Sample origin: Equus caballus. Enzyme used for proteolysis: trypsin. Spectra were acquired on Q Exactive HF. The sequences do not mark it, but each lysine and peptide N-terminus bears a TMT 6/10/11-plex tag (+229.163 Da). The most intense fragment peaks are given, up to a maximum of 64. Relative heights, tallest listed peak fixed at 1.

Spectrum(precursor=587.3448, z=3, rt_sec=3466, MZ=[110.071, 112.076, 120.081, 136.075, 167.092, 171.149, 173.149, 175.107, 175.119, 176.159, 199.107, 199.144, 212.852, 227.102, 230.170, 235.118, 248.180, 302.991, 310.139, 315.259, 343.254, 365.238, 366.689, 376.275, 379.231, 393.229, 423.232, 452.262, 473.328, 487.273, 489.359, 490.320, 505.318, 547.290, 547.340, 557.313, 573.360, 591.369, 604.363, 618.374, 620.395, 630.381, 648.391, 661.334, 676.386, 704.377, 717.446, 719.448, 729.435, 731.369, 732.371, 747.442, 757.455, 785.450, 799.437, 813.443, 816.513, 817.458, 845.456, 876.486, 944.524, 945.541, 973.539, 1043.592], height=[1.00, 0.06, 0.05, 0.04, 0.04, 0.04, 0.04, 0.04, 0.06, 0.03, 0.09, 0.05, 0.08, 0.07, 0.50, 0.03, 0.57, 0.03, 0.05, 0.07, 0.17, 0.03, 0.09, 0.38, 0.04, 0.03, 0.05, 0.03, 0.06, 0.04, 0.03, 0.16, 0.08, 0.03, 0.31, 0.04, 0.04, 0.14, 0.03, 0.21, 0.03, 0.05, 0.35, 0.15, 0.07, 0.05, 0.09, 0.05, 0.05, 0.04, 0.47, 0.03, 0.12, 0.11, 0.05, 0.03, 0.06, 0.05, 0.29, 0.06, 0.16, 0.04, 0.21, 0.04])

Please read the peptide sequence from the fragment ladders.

From precursor m/z 587.3448 and charge 3+, the neutral mass comes to 1759.013 Da.

y series, reading in from the C-terminus, initial value water plus a proton (19.018):
y1 376.275: +357.257 = K(+229.16)
y2 490.320: +114.045 = N
y3 547.340: +57.020 = G
y4 618.374: +71.034 = A
y5 717.446: +99.072 = V
y6 816.513: +99.067 = V
MH+ exceeds the last y ion by 943.51, corresponding to unidentified residues

b ladder from the N-terminus, baseline proton = 1.007:
b 547.290: +546.283 = a mass that would fit M + W, after taking off the terminal +229.16
b 661.334: +114.044 = N
b 732.371: +71.037 = A
b 845.456: +113.085 = L/I
b 944.524: +99.068 = V
b 1043.592: +99.068 = V

What the steps support is <gap 546.283>NALVVVAGNK; they leave the rest open. Leu and Ile weigh the same, so both are written L.

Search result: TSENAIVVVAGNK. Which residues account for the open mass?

The gap of 546.283 is [TMT6plex]-TSE, calculated 546.285.
Peptide mass: 1759.025 Da (calculated).

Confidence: firm
Assigned peaks:
cleaved tag: 230.17
y1: 376.28
y2: 490.32
b3: 547.29
y3: 547.34
y4: 618.37
b4: 661.33
a5: 704.38
y5: 717.45
b5: 732.37
y6: 816.51
a6: 817.46
b6: 845.46
b7: 944.52
b8: 1043.59